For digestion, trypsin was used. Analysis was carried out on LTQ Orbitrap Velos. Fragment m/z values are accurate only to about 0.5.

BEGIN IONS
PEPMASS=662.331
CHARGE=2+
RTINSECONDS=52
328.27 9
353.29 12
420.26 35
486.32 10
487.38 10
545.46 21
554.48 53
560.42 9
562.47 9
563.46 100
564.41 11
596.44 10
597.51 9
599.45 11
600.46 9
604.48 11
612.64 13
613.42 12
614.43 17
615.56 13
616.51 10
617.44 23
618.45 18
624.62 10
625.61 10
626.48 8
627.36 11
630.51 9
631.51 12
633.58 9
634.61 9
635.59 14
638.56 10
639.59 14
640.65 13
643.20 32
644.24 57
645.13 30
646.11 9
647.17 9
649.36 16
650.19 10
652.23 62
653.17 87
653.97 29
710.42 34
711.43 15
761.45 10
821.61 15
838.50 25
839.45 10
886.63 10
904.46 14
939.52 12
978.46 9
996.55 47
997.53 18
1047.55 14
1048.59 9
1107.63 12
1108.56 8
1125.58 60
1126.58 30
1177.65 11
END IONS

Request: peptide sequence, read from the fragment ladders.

The precursor is at m/z 662.331, its charge is 2+, and its neutral mass is 1322.647 Da.

With water plus a proton (19.018) as the starting point, the y ladder from the C-terminus reads:
y? 420.26: +401.24 = residues not identified by this step
y? 710.42: +290.16 = residues not identified by this step
y? 838.50: +128.08 = K/Q
y? 939.52: +101.02 = T
y? 996.55: +57.03 = G
y? 1125.58: +129.03 = E
Delta mass, final y ion to intact peptide (MH+): 198.07 = possibly P + T, or V + V

b ions, from the N-terminus, starting at a proton (1.007):
b? 328.27: +327.26 = residues not identified by this step
b? 486.32: +158.05 = possibly A + S, or G + T
b? 614.43: +128.11 = K/Q
b? 761.45: +147.02 = F
b? 904.46: +143.01 = residues not identified by this step
b? 1177.65: +273.19 = possibly C(+57.02) + L/I, or S + W
Beyond the last b ion, up to the whole peptide (MH+, less water): 127.99 = K/Q

Partial sequence: [198.07 Da]EGT(K/Q)F[143.01 Da][273.19 Da](K/Q).

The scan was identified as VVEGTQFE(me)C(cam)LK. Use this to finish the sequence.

VV weighs 198.137, for the gap of 198.07.
E(me) weighs 143.058, for the gap of 143.01.
C(cam)L weighs 273.115, for the gap of 273.19.
The peptide's calculated mass is 1322.654 Da.

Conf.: 90%
Explained peaks: b(3) at 328.27, y(3) at 420.26, b(5) at 486.32, y(9)-H2O++ at 554.48, y(4) or y(9)++ at 563.46, b(6)-H2O at 596.44, b(6) at 614.43, precursor-H2O++ at 653.17, y(5) at 710.42, y(5) isotope at 711.43, b(7) at 761.45, y(6) at 838.50, y(6) isotope at 839.45, b(8) at 904.46, y(7) at 939.52, y(8) at 996.55, y(8) isotope at 997.53, b(9)-NH3 at 1047.55, b(9)-NH3 isotope at 1048.59, y(9) at 1125.58, y(9) isotope at 1126.58, b(10) at 1177.65